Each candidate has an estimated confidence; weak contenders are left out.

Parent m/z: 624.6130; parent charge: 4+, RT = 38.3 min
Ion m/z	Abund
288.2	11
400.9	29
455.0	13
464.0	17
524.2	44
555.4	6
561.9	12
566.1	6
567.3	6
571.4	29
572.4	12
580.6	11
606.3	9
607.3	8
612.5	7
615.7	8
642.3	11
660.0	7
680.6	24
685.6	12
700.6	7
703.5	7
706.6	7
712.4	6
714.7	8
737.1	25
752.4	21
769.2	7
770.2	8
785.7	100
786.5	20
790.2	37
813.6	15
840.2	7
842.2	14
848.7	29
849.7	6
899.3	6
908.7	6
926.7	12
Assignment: KLSNELKIPISIMLDTKGPEIR, 0.99
Molecular formula: C111H195N29O33S; Theoretical neutral mass: 2494.4193 Da; Precursor error: +1.4 ppm; Share of listed intensity explained: 72%; Organism: Mesomycoplasma hyopneumoniae; Measured neutral mass: 2494.423 Da; Order not fixed by the main ion series: S3-K7, P9-I10, M13-D15, G18-E20, I21-R22
Peak assignments:
| m/z | ion |
|---|---|
| 288.2 | y2 |
| 400.9 | y7++ |
| 464.0 | b8++ |
| 524.2 | y14+++ |
| 555.4 | b5-NH3 |
| 561.9 | y15+++ |
| 571.4 | y5 |
| 580.6 | y10++ |
| 612.5 | b11++ |
| 660.0 | b12-H2O++ |
| 680.6 | y12++ |
| 737.1 | y13++ or b20+++ |
| 752.4 | y20+++ |
| 785.7 | y14++ |
| 790.2 | y21+++ |
| 813.6 | b7 |
| 842.2 | y15++ |
| 848.7 | b15++ |
| 899.3 | b16++ |
| 926.7 | b8 |

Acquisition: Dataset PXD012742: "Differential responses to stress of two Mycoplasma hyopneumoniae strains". The study's record names Mesomycoplasma hyopneumoniae J and Mesomycoplasma hyopneumoniae 7448. Protease for the digest: trypsin. Note that the data were acquired on LTQ Orbitrap Elite with CID fragmentation. Fragments were measured at unit resolution, so match them within 0.5 m/z.